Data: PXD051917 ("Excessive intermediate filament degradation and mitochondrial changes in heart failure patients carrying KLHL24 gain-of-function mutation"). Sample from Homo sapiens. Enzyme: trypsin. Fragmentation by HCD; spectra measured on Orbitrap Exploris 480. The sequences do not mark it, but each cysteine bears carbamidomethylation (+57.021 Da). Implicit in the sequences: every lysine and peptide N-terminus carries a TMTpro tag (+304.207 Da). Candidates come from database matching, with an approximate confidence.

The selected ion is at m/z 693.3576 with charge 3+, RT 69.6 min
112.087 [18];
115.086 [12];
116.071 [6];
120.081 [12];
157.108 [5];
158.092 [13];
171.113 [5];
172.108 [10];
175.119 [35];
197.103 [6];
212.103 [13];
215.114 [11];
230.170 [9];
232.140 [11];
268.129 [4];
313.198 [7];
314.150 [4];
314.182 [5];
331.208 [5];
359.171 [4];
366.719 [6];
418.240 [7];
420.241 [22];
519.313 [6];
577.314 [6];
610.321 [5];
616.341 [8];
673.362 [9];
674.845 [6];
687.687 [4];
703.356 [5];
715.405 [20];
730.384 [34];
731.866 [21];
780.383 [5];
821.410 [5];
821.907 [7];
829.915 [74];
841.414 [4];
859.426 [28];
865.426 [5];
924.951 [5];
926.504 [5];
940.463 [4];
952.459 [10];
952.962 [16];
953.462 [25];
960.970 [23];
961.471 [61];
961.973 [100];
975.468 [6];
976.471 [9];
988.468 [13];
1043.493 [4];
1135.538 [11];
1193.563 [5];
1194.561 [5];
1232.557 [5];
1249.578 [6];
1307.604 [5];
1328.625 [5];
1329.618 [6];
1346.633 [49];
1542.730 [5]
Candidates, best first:
#1 DVGRPNFEEGGPTSVGR | very strong, 99%
Formula: C82[13C]7H141N25[15N]2O30
Calculated monoisotopic mass: 2077.0513 Da
Explained intensity: 60%
Backbone bonds with an ion: 14 of 16
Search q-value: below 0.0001
Protein: GRB10-interacting GYF protein 2 (GIGYF2, Q6Y7W6)
Position in protein: 176-192
Organism: Homo sapiens
Observed mass: 2077.051 Da
Fragment ions: 112.087 (imm R-NH3); 120.081 (imm F); 157.108 (y1-H2O); 158.092 (y1-NH3); 175.119 (y1); 212.103 (int PN); 215.114 (y2-NH3); 232.140 (y2); 313.198 (y3-H2O); 314.182 (y3-NH3); 331.208 (y3); 359.171 (int PNF); 366.719 (b4++); 418.240 (y4); 420.241 (b1); 519.313 (b2); 610.321 (b8++); 616.341 (y6); 673.362 (y7); 674.845 (b9++); 687.687 (p-NH3+++); 703.356 (b10++); 715.405 (b4-NH3); 730.384 (y8); 731.866 (b11++); 821.410 (y16-NH3++); 821.907 (b13-H2O++); 829.915 (y16++); 841.414 (y9-H2O); 859.426 (y9); 865.426 (b14-H2O++); 926.504 (b6-NH3); 988.468 (y10); 1135.538 (y11); 1232.557 (y12-NH3); 1249.578 (y12); 1328.625 (y13-H2O); 1329.618 (y13-NH3); 1346.633 (y13)